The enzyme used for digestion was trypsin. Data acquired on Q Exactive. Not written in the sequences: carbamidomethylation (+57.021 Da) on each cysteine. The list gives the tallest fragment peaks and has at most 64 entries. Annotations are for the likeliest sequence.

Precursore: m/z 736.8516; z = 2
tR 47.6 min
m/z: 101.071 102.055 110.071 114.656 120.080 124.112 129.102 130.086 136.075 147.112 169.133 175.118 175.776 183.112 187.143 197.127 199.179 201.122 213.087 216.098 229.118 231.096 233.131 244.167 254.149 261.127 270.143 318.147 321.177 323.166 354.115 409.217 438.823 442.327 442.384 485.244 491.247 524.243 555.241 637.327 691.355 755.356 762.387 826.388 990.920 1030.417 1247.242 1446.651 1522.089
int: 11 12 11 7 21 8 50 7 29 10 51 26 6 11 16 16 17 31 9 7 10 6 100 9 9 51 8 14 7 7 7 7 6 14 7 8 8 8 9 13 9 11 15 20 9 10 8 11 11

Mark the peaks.
m/z 147.11: y1
m/z 321.18: y3
m/z 555.24: y5
m/z 755.36: y7
m/z 826.39: y8
m/z 261.13: b2
m/z 318.15: b3
m/z 129.10: y1-18
m/z 130.09: y1-17
m/z 491.25: y5-64
m/z 691.36: y7-64
m/z 197.13: b2-64
m/z 254.15: b3-64
m/z 233.13: a2
m/z 102.06: imm(E)

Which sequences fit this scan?
M(+15.99)LGSEIASLSM(+15.99)SSK [secure]